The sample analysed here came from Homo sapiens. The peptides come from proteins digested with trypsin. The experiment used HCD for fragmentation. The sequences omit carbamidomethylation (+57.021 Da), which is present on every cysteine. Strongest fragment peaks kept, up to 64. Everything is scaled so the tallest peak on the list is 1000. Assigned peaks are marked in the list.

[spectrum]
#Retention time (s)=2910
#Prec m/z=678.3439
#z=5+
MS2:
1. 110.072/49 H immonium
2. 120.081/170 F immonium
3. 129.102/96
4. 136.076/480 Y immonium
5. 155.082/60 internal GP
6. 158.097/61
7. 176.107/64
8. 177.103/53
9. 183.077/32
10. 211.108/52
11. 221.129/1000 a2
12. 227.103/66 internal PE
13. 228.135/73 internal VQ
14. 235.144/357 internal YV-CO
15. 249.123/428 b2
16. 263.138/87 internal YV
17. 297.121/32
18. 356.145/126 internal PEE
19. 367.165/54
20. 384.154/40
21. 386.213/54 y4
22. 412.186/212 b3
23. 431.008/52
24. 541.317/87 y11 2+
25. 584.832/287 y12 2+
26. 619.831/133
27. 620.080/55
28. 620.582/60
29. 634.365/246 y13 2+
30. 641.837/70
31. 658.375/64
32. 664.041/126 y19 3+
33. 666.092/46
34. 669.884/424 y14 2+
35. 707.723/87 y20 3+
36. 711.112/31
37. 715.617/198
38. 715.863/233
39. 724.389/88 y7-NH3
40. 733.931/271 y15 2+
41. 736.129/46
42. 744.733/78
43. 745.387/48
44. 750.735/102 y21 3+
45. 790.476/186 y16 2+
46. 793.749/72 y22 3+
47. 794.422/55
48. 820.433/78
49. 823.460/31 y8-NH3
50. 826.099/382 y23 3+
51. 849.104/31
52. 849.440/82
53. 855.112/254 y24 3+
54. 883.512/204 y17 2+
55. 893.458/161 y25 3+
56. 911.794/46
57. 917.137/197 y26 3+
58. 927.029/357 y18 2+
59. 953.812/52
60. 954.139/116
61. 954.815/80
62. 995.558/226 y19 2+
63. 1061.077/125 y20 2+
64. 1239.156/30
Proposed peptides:
#1 TFYVQADSPEEMHSWIKAVSGAIVAQRGPGR [0.99]
Modified residues: none
Formula: C150H231N43O45S
Share of listed intensity explained: 77%
Backbone bonds with an ion: 19 of 30
Residues whose order the peaks leave open: T1-F2, V4-Q5, G21-R27, G28-R31